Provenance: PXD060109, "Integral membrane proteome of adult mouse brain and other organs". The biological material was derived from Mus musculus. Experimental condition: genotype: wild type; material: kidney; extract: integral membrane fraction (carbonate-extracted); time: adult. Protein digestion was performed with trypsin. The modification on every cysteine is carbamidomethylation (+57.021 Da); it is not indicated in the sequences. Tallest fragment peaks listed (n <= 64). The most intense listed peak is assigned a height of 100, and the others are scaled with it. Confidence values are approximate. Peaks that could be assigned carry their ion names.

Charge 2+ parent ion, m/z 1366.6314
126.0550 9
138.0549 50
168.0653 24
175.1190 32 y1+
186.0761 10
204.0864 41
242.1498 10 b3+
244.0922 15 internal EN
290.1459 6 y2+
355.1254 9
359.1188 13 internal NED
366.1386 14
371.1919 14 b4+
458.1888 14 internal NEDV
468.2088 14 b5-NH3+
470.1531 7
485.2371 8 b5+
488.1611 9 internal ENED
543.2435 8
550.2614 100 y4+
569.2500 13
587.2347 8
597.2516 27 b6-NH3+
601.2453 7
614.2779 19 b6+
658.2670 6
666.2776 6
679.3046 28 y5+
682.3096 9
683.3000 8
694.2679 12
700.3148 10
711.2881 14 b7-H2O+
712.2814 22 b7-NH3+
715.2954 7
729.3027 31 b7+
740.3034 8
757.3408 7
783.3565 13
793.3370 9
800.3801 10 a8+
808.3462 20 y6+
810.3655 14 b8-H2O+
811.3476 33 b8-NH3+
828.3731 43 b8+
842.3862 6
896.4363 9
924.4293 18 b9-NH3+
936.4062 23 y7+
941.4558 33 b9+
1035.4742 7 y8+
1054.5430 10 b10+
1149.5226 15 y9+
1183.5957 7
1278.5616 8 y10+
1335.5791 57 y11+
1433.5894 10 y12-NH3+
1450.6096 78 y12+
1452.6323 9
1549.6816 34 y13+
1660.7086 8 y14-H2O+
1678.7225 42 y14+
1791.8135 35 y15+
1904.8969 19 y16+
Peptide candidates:
1. AGLENEDVIIEVN[Deamidated]GENVQEEPYDR - 0.99
Elemental formula: C115H178N30O47
Calculated monoisotopic mass: 2731.2461 Da
Precursor mass error: +0.8 ppm
Source protein: Na(+)/H(+) exchange regulatory cofactor NHE-RF3 (Pdzk1, Q9JIL4)
Position in protein: 415-438
Neutral mass: 2731.248 Da